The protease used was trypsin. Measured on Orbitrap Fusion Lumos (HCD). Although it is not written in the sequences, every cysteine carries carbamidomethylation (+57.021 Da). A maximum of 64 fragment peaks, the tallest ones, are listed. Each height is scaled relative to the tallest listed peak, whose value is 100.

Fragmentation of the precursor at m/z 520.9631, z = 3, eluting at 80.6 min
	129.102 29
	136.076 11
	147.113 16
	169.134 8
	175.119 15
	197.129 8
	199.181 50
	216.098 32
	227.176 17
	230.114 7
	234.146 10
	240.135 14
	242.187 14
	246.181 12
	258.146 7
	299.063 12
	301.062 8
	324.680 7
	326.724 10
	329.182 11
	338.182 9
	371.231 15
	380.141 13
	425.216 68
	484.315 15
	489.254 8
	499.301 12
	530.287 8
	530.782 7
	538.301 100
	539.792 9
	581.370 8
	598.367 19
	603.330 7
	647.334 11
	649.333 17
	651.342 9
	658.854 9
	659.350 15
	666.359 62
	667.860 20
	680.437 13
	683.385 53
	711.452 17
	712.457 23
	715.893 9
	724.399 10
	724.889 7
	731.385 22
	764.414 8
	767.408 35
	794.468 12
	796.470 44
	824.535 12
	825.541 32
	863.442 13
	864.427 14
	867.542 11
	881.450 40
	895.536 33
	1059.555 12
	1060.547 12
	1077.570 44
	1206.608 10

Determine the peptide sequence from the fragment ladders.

The precursor is at m/z 520.9631, its charge is 3+, and its neutral mass is 1559.867 Da.

y series, C-terminal end first, starting from the mass of water plus a proton (19.018):
y1 175.119: +156.101 = R
y2 338.182: +163.063 = Y
y3 425.216: +87.034 = S
y4 538.301: +113.085 = L/I
y5 666.359: +128.058 = Q
y6 767.408: +101.049 = T
y7 881.450: +114.042 = N
y9 1077.570: +196.120 = a gap (could be P + V, in either order)
y10 1206.608: +129.038 = E
From the final y ion to the full peptide (MH+): 354.27 = an unresolved gap

b series, read from the N-terminus, beginning at a proton (1.007):
b2 227.176: +226.169 = tentatively L/I + L/I
b4 484.315: +257.139 = a gap (could be E + K, or R + T, in either order)
b5 581.370: +97.055 = P
b6 680.437: +99.067 = V
b8 895.536: +215.099 = a gap (could be N + T, or Q + S, in either order)

b 227.176 plus y 1206.608 differs from the neutral mass plus two protons by 128.10 = K

The steps fix {226.169}KEPVNTQLSYR, where a mass stands for residues that they leave open. Each L may be isoleucine.

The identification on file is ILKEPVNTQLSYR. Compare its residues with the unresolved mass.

The gap of 226.169 is IL, calculated 226.168.
Whole peptide: calculated 1559.867 Da, measured 1559.867.

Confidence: 99%
Peak annotations: Imm-Y 136.076, b3-H2O++ 169.134, y1 175.119, int PV 197.129, a2 199.181, int NT 216.098, b2 227.176, int TQ 230.114, b4-NH3++ 234.146, int KE-H2O 240.135, int LK 242.187, int KE 258.146, y5-H2O++ 324.680, int QLS 329.182, y2 338.182, int LKE 371.231, y3 425.216, b4 484.315, y9-H2O++ 530.287, y9-NH3++ 530.782, y4 538.301, b5 581.370, y5-NH3 649.333, y11-H2O++ 658.854, y11-NH3++ 659.350, y5 666.359, y11++ 667.860, b6 680.437, y12-NH3++ 715.893, y12++ 724.399, y6 767.408, y7-H2O 863.442, y7-NH3 864.427, y7 881.450, b8 895.536, y9-H2O 1059.555, y9-NH3 1060.547, y9 1077.570, y10 1206.608